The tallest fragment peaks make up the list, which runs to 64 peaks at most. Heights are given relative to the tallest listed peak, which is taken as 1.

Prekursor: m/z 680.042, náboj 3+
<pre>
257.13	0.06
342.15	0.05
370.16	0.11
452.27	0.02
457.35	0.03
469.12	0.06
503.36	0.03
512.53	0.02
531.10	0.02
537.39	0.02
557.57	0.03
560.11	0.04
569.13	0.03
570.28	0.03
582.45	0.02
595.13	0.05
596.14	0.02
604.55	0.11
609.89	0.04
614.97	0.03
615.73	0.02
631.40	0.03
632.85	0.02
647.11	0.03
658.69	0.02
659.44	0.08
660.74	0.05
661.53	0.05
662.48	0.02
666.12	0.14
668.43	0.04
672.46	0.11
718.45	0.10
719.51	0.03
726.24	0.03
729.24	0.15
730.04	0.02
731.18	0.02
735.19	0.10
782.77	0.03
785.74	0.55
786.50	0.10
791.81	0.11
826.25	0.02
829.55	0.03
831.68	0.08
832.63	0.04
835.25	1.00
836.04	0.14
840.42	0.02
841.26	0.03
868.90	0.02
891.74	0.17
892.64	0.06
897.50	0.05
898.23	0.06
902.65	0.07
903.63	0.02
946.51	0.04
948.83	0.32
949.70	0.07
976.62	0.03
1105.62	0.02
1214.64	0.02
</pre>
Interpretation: FPLVLGGDHSIAIGTLAGTAK
ID confidence: 0.90
Mods: none
Theoretical neutral mass: 2037.1259 Da
Intensity explained: 16%
Cleavages seen: 7 of 20
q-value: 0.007
Species: Bacillus subtilis
Observed mass: 2037.104 Da
Stretches of unproven order: F1-L3, G6-S10, G14-K21
Fragment matches: [(718.45, "y8"), (831.68, "y9"), (902.65, "y10"), (735.19, "y16²⁺"), (791.81, "y17²⁺"), (841.26, "y18²⁺"), (457.35, "b4"), (512.53, "b10²⁺"), (569.13, "b11²⁺"), (604.55, "b12²⁺"), (719.51, "y8 M+1"), (832.63, "y9 M+1"), (903.63, "y10 M+1")]

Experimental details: Source species: Bacillus subtilis subsp. subtilis str. 168. Experimental condition: strain: 168 trp+; material: cells; extract: Lys-C digest; method: LTQ Orbitrap Elite, CID. Spectra were acquired by CID fragmentation. Fragment m/z values are accurate only to about 0.5.